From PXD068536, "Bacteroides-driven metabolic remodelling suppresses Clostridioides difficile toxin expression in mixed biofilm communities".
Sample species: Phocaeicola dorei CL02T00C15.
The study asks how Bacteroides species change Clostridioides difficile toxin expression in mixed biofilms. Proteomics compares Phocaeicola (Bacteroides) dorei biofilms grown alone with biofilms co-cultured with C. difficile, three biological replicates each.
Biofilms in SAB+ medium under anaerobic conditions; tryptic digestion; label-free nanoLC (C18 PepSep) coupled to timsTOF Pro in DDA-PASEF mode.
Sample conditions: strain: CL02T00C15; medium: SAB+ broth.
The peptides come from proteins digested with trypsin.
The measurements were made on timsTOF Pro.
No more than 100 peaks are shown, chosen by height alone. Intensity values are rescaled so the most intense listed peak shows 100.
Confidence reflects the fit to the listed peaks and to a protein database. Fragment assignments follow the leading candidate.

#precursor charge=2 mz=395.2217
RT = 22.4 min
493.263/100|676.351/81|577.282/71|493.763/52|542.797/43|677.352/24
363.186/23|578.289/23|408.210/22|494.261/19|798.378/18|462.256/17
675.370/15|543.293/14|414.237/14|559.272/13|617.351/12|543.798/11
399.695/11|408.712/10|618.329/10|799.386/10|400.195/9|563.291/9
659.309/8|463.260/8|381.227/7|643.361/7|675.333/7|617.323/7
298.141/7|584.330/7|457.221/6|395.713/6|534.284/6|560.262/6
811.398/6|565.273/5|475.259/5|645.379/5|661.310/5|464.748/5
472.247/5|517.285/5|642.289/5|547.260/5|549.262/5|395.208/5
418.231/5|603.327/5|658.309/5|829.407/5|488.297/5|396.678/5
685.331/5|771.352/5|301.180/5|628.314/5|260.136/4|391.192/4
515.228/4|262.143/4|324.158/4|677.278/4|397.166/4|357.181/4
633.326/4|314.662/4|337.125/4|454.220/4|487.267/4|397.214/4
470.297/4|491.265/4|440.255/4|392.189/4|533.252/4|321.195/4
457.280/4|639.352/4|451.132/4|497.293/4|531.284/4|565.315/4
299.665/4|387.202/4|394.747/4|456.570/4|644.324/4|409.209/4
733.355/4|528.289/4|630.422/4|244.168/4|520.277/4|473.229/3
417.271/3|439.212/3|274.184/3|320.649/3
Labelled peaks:
262.143  y_2
363.186  y_3
462.256  y_4
577.282  y_5
676.351  y_6
559.272  y_5-H2O
560.262  y_5-NH3
463.260  y_4 iso1
578.289  y_5 iso1
677.352  y_6 iso1
Best hit: IVDVTDK, 0.98
Modified residues: none
Calculated monoisotopic mass: 788.4280 Da
Mass error: +1.1 ppm
Bonds covered: 5 of 6
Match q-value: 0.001
Neutral mass: 788.429 Da
Order not fixed by the main ion series: D6-K7